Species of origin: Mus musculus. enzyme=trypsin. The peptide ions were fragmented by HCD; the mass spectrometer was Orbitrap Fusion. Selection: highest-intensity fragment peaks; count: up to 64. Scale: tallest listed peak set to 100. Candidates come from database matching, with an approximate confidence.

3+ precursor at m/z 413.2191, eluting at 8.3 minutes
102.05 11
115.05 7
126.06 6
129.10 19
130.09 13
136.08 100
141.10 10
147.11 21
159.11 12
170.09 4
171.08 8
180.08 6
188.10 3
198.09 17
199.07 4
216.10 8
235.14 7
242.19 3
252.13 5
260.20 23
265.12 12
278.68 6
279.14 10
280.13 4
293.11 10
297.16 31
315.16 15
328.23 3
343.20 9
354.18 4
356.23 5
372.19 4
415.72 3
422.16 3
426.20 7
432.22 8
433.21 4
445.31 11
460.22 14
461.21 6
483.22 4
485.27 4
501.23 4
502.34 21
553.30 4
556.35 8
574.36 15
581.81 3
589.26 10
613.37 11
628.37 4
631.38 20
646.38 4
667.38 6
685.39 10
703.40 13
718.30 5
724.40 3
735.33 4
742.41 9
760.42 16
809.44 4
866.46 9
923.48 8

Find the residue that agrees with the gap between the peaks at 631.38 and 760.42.
With a residue mass of 129.04, glutamate (E) matches the gap of 129.04.

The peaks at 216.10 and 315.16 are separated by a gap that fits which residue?
The distance between the peaks is 99.06, which fits the residue mass of valine (V), 99.07.

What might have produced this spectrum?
{"QSVYEEK[GG]LK": 0.99}

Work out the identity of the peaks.
147.11 = y1+ +K | 260.20 = y2+ +L | 502.34 = y3+ +K[GG] | 631.38 = y4+ +E | 760.42 = y5+ +E | 923.48 = y6+ +Y | 216.10 = b2+ +QS | 315.16 = b3+ +V | 129.10 = y1-H2O+ | 130.09 = y1-NH3+ | 242.19 = y2-H2O+ | 613.37 = y4-H2O+ | 742.41 = y5-H2O+ | 198.09 = b2-H2O+ | 199.07 = b2-NH3+ | 297.16 = b3-H2O+ | 460.22 = b4-H2O+ | 589.26 = b5-H2O+ | 718.30 = b6-H2O+ | 188.10 = a2+ | 265.12 = int. YE-CO | 293.11 = int. YE | 328.23 = int. K[GG]L-CO | 354.18 = int. EK[GG]-H2O | 356.23 = int. K[GG]L | 372.19 = int. EK[GG] | 422.16 = int. YEE | 483.22 = int. EEK[GG]-H2O | 485.27 = int. EK[GG]L | 501.23 = int. EEK[GG] | 102.05 = imm E | 136.08 = imm Y

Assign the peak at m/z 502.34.
m/z 502.34 is identified as y3+, representing the last 3 residues (KLK), charge 1+.